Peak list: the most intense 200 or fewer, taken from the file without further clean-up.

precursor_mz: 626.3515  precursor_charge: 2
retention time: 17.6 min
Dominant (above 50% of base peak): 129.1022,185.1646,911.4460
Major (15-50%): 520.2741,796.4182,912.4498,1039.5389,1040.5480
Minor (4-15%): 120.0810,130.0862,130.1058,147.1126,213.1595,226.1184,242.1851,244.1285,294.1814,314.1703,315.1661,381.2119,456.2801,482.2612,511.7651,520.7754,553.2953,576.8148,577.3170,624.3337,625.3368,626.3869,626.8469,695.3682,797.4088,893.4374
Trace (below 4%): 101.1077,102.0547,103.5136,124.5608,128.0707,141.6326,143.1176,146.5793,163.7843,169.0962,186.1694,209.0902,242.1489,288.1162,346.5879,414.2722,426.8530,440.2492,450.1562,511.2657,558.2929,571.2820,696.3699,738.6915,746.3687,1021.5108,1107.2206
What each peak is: 147.1126: y1 +K, 294.1814: y2 +F, 381.2119: y3 +S, 482.2612: y4 +T, 553.2953: y5 +A, 624.3337: y6 +A, 695.3682: y7 +A, 796.4182: y8 +T, 911.4460: y9 +D, 1039.5389: y10 +K, 520.2741: y10^2, 576.8148: y11^2 +I, 213.1595: b2 +VI, 456.2801: b4 +KD, 129.1022: y1-H2O, 130.0862: y1-NH3, 893.4374: y9-H2O, 511.2657: y10-H2O^2, 511.7651: y10-NH3^2, 185.1646: a2, 242.1851: int IK, 244.1285: int KD, 288.1162: int DTA, 315.1661: int TAAA, 101.1077: immonium K, 120.0810: immonium F, 130.1058: y1-H2O M+1, 186.1694: a2 M+1, 520.7754: y10^2 M+1, 577.3170: y11^2 M+1, 625.3368: y6 M+1, 696.3699: y7 M+1, 912.4498: y9 M+1, 1040.5480: y10 M+1
Assignment: VIKDTAAATSFK (0.99)
Intensity explained: 85%
Cleavages seen: 11 of 11
From protein: Cna protein B-type domain protein (HMP0721_0591, E6MF08)
Measured neutral mass: 1250.688 Da
Order taken from the database: none

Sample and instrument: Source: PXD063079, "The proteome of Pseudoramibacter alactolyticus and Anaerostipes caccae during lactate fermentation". Species listed for the study: Anaerostipes caccae and Pseudoramibacter alactolyticus. The peptides result from digestion with trypsin. Instrument: Q Exactive; fragmentation: HCD.